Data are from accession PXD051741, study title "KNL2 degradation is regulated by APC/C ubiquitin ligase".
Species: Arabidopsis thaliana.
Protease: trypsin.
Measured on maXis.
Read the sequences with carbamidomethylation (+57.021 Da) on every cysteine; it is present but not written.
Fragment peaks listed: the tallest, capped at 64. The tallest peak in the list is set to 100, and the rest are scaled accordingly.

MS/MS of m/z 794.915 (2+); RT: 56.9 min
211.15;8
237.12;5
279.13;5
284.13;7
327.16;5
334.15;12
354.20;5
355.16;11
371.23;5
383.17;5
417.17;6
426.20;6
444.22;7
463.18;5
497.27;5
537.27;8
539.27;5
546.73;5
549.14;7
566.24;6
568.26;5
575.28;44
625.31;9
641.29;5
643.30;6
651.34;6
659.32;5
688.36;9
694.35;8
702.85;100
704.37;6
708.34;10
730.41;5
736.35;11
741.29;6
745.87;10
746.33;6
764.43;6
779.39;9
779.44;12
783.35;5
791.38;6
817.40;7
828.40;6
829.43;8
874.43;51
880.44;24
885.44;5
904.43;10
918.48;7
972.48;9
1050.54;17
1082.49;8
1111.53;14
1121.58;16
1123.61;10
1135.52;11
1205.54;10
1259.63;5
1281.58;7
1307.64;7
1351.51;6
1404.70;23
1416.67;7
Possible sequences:
1) AIPGEAGLTELAGDFK (prob. 99%)
Modifications: none
Backbone bonds with an ion: 7 of 15
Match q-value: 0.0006
Neutral mass: 1587.815 Da
Peptide ends: one end was not made by the enzyme
Residues whose order the peaks leave open: A1-I2, G4-E5, G7-L8, E10-L11, A12-K16
Ions assigned:
y14^2 702.85
y8 880.44
y14 1404.70
y10 1050.54
y11 1121.58
internal PGEA 355.16
y7 779.39
y5 537.27
y14-17^2 694.35
internal PGE 284.13
y13 1307.64